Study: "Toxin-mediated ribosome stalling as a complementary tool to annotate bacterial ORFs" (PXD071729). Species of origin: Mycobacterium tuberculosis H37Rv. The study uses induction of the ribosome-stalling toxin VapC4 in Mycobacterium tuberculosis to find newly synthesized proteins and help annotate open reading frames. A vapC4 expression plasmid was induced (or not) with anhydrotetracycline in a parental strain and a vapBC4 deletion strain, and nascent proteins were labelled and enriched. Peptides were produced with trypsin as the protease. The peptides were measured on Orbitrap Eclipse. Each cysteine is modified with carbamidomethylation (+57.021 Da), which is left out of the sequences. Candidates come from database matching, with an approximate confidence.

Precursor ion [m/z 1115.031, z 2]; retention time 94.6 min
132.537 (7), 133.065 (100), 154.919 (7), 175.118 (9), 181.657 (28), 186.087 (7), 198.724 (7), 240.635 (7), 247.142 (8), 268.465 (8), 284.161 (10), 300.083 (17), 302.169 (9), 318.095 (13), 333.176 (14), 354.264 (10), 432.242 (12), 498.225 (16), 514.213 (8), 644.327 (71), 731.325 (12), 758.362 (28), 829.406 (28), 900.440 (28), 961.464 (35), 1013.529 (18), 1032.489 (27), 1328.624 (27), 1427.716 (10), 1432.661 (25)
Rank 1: DDSLTQAAVDEALAANPDVADK
Match probability: 99%
Mods: none | Formula: C92H149N25O39 | Explained intensity: 51% | Protein match: Aspartyl/glutamyl-tRNA(Asn/Gln) amidotransferase subunit B (gatB, P9WN61) | Species: Mycobacterium tuberculosis | Neutral mass: 2228.047 Da
Identified fragments: internal AN (186.087) | internal SLT-H2O (284.161) | b3-H2O (300.083) | internal SLT (302.169) | b3 (318.095) | y3 (333.176) | y4 (432.242) | b5-H2O (514.213) | y6 (644.327) | b7 (731.325) | y7 (758.362) | y8 (829.406) | y9 (900.440) | y10 (1013.529) | y13 (1328.624) | y14 (1427.716)